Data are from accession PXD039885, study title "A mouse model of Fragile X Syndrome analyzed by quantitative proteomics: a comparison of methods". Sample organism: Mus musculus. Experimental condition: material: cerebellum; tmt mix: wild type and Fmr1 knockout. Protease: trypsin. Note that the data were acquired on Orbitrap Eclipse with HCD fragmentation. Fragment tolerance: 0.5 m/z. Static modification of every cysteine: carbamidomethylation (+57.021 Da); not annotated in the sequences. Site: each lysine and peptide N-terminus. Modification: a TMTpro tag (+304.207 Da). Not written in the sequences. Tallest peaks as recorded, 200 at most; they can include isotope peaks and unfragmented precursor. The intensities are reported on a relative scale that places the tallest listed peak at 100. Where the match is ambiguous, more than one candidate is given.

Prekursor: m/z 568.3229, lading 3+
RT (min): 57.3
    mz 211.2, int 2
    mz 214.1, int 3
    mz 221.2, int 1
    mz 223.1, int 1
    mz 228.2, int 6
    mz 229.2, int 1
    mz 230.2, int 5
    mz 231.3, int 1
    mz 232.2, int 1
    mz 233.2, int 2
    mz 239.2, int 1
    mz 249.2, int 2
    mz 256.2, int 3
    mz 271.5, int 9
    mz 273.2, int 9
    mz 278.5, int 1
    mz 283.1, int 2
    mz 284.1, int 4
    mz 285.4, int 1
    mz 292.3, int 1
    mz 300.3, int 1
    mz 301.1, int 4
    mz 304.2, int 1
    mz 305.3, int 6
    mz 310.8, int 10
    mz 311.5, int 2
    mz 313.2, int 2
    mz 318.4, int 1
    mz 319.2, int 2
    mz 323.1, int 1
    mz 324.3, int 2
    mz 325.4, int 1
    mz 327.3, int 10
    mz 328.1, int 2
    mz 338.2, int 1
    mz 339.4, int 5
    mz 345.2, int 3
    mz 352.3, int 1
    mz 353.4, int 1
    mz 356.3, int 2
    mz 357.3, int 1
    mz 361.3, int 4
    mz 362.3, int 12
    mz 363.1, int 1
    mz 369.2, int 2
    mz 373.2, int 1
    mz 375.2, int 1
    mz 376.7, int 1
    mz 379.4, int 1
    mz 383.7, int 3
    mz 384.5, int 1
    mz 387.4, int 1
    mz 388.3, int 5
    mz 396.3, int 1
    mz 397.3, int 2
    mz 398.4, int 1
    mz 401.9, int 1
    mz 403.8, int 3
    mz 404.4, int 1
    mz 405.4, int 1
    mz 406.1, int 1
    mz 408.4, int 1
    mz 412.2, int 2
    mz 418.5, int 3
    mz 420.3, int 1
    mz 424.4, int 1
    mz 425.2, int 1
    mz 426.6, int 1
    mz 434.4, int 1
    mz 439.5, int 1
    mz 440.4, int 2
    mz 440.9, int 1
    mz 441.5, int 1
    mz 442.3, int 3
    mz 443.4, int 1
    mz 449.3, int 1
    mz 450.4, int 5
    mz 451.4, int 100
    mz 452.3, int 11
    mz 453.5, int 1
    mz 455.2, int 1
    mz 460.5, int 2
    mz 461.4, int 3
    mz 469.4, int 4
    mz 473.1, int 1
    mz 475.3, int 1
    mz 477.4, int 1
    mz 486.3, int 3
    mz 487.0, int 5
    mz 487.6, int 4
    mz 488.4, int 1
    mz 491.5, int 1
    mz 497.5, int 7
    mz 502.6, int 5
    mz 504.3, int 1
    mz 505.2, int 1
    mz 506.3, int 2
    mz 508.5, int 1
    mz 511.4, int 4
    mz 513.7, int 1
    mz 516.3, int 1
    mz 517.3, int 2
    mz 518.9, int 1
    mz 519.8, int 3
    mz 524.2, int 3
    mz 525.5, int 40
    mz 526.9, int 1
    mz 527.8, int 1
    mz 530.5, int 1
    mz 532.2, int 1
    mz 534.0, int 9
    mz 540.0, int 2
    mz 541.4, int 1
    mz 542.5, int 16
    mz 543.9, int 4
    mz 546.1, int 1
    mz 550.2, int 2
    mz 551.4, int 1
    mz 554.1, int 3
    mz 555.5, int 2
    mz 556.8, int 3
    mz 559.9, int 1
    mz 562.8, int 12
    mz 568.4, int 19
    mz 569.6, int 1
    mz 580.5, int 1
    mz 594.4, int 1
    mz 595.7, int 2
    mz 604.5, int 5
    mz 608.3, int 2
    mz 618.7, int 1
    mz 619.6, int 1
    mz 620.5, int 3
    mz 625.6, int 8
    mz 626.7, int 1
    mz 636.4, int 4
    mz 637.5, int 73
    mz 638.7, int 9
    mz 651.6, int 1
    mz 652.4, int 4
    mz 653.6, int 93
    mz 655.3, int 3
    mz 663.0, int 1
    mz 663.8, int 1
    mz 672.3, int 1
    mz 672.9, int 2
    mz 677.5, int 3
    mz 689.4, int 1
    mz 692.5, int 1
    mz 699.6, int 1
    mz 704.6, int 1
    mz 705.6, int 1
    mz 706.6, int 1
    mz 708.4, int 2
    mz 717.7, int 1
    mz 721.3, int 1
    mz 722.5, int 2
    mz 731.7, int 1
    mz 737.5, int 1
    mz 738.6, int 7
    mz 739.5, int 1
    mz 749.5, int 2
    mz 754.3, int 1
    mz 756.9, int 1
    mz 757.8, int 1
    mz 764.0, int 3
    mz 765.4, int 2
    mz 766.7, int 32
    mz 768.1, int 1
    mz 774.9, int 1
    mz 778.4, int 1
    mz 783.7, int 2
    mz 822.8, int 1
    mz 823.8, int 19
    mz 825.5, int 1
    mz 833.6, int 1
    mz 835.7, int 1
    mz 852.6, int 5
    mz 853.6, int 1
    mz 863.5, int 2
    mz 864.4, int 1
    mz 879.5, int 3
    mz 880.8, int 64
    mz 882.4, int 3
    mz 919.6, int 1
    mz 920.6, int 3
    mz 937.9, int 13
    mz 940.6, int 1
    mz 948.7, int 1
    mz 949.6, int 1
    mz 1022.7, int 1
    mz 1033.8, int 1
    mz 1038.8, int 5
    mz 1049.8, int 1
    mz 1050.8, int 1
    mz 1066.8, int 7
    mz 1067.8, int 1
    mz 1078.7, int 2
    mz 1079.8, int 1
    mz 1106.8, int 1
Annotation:
y1	451.4
b3	653.6
y2	637.5
b5	880.8
b2	525.5
b4	766.7
y3	823.8
y4	937.9
precursor-18^3+	562.8
b1	362.3
y1 13C	452.3
b3^2+	327.3
b6^2+	534.0
a3	625.6
b6	1066.8
a2	497.5
b6 13C	1067.8
b1 13C	363.1
Candidate sequences:
- GYQINWWK, probability 99%
PTMs: only the fixed ones
Formula: C70[13C]14H121N15[15N]4O18
Calculated mass: 1701.9488 Da
Error: -1.1 ppm
Bonds covered: 7 of 7
Precursor neutral mass: 1701.947 Da
Order not shown by the fragments: none